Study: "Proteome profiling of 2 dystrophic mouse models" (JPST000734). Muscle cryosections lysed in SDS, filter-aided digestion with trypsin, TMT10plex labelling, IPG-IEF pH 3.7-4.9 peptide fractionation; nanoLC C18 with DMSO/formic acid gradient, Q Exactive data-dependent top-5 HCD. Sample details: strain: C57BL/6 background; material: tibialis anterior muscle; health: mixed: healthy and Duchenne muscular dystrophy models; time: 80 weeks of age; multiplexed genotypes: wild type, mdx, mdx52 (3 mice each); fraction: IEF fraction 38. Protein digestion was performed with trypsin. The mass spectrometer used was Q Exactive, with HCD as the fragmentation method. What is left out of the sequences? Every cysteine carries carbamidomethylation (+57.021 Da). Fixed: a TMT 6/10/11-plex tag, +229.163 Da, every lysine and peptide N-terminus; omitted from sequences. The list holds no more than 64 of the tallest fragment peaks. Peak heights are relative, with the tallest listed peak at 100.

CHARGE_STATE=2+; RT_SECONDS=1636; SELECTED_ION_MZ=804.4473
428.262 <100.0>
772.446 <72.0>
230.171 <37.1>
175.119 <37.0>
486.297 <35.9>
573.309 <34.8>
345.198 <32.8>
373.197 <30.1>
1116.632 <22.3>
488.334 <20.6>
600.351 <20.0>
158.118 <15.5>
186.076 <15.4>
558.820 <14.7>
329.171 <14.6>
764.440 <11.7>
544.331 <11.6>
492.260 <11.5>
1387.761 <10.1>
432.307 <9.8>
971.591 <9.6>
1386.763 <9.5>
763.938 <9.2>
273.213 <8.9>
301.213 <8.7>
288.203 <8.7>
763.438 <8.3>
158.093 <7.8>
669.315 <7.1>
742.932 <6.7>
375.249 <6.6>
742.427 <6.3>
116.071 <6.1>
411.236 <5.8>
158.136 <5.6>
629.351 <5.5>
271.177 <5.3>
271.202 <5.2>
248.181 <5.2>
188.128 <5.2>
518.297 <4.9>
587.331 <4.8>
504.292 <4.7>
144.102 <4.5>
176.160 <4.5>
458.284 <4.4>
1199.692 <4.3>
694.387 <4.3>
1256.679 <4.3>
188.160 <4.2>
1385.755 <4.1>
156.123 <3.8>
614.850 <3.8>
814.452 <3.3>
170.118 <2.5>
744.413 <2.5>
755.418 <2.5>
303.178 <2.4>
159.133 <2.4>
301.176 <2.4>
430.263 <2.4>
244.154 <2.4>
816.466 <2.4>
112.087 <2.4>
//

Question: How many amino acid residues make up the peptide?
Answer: It has 10 residues.

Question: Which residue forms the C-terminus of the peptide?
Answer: Arginine (R).

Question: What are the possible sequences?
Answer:
1) DLDKADGM[+15.9949]IR | high, 99%

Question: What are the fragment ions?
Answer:
112.087: imm(R-17)
158.093: y1-17
175.119: y1
230.171: whole tag
271.177: y2-17
288.203: y2
345.198: b1
428.262: y4-64
458.284: b2
486.297: y7-64^2
492.260: y4
518.297: y7^2
544.331: int(DKA)
558.820: b6^2
573.309: b3
587.331: b7^2
772.446: parent-64^2
971.591: y7-64
1116.632: b6
1199.692: y9-64

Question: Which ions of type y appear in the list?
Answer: y1, y2, y4 and y7.

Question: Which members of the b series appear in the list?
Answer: b1, b2, b3, b6 and b7.